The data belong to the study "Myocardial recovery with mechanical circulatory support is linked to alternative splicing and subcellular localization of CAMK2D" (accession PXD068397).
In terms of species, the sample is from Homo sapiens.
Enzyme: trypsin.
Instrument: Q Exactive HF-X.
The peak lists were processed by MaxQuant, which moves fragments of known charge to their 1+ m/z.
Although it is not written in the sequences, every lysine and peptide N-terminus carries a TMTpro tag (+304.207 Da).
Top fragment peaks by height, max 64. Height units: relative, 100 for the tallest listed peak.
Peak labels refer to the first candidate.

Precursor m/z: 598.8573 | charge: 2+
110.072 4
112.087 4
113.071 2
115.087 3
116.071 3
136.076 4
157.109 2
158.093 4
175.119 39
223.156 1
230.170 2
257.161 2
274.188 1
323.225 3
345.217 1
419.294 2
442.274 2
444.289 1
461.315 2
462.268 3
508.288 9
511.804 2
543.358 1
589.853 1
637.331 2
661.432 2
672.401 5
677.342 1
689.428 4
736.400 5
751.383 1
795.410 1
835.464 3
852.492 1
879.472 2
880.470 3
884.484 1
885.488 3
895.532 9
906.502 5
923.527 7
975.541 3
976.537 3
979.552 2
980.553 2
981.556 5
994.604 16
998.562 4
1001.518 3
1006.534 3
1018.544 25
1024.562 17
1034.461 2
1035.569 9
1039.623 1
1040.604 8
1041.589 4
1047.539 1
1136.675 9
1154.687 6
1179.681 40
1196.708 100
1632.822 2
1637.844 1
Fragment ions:
175.119 → y_1
274.188 → y_2
508.288 → y_4
637.331 → y_5
736.400 → y_6
461.315 → b_1
689.428 → b_3
852.492 → b_4
923.527 → b_5
462.268 → b_5^2
511.804 → b_6^2
157.109 → y_1-18
158.093 → y_1-17
257.161 → y_2-17
543.358 → b_2-17
672.401 → b_3-17
835.464 → b_4-17
906.502 → b_5-17
661.432 → a_3
895.532 → a_5
589.853 → p-18^2
1196.708 → p
112.087 → imm(R-17)
136.076 → imm(Y)
Putative peptide: RVEYAVR
ID confidence: 99%
Modifications: only the fixed ones; Monoisotopic mass: 1195.6998 Da; Protein's organism: Homo sapiens; Measured neutral mass: 1195.700 Da